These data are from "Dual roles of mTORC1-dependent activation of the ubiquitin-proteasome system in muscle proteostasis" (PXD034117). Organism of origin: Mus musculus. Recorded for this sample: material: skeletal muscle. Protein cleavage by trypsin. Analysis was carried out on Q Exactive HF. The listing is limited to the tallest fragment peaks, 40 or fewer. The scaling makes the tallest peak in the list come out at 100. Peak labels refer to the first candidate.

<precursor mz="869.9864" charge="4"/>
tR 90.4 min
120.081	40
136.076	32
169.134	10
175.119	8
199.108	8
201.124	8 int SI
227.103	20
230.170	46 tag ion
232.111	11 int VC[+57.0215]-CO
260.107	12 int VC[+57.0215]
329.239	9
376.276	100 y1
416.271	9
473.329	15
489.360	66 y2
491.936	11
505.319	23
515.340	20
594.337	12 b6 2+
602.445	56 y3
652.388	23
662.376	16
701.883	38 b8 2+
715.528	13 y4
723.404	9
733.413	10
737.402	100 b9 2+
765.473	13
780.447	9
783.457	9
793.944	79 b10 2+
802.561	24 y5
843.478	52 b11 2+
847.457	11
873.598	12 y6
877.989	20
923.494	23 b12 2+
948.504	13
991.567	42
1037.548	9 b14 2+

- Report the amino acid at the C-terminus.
  K (lysine).

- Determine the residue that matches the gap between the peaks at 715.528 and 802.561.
  The step is 87.033; serine (S) has residue mass 87.032 and matches it.

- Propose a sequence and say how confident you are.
  * [+229.1629]-DDK[+229.1629]ELQTNALVC[+57.0215]VENSTDLASILIK[+229.1629] (prob. 0.99)